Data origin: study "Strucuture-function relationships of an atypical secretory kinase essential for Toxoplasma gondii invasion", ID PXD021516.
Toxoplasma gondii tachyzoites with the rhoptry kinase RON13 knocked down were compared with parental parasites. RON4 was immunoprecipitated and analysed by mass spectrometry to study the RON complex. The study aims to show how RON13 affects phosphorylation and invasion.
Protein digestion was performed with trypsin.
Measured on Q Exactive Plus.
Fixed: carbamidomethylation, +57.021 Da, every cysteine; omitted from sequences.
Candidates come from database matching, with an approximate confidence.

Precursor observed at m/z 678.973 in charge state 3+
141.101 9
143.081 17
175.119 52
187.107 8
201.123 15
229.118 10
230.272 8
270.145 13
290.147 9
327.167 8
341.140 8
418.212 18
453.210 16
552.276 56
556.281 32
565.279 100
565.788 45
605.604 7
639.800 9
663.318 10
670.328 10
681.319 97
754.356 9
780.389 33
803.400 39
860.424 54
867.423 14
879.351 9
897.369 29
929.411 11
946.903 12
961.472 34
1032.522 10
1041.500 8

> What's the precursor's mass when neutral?
2033.897 Da [(m/z − 1.00728) × 3].

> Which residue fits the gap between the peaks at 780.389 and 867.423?
The gap amounts to 87.034; the matching residue is serine (S) at residue mass 87.032.

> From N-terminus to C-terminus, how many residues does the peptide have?
It contains 20 residues.

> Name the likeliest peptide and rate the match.
- AAAEGEHGSSPSSSVEVYDR (prob. 99%)

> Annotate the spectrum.
175.12 is y1 | 290.15 is y2 | 453.21 is y3 | 552.28 is y4 | 681.32 is y5 | 780.39 is y6 | 867.42 is y7 | 1041.50 is y9 | 143.08 is b2 | 897.37 is b10 | 663.32 is y5-18 | 879.35 is b10-18 | 187.11 is SV internal | 201.12 is VE-28 internal | 229.12 is VE internal

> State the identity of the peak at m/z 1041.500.
The peak at m/z 1041.500 comes from y9, that is, the last 9 residues (SSSVEVYDR), charge 1+.